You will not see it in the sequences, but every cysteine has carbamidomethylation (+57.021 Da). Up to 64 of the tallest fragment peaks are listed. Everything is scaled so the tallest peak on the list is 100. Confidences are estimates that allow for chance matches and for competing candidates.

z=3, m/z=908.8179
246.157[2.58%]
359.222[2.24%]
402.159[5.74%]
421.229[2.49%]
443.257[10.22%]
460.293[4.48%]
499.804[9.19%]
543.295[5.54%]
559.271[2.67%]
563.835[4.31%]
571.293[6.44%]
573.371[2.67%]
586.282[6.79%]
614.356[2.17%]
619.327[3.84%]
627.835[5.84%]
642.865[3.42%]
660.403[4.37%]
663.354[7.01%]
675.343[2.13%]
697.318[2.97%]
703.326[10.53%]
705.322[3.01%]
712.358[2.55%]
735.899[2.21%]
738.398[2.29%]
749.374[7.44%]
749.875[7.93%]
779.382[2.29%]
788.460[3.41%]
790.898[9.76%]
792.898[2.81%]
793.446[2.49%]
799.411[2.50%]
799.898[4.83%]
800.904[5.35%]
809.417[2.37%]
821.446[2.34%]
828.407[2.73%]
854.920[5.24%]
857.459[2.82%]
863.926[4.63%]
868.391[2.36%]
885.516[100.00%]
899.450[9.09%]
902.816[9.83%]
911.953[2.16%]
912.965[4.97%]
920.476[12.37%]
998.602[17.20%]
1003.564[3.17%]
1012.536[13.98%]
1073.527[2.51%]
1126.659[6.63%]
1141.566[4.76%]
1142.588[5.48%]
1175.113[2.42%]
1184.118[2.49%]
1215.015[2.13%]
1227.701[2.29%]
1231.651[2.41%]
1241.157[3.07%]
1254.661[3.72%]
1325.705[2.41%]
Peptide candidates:
  MILGQCPVLELADGTQIPQSLSIAR[+14.0157]	medium
Peak assignments: 402.159 int DGTQ, 443.257 y8(2+), 460.293 y4, 499.804 y9(2+), 543.295 b5, 563.835 y10(2+), 573.371 y5, 614.356 y11(2+), 642.865 y12(2+), 660.403 y6, 703.326 b6, 735.899 y14(2+), 788.460 y7, 885.516 y8, 899.450 b8, 902.816 precursor-H2O(3+), 998.602 y9, 1012.536 b9, 1126.659 y10, 1141.566 b10, 1175.113 y22-H2O(2+), 1184.118 y22(2+), 1227.701 y11, 1231.651 y23-H2O(2+), 1254.661 b11, 1325.705 b12

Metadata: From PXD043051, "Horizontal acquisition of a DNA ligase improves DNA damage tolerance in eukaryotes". Taxonomy: Adineta vaga. Recorded for this sample: material: whole animal soluble protein extract. Protein digestion was performed with trypsin. Spectra from timsTOF Pro.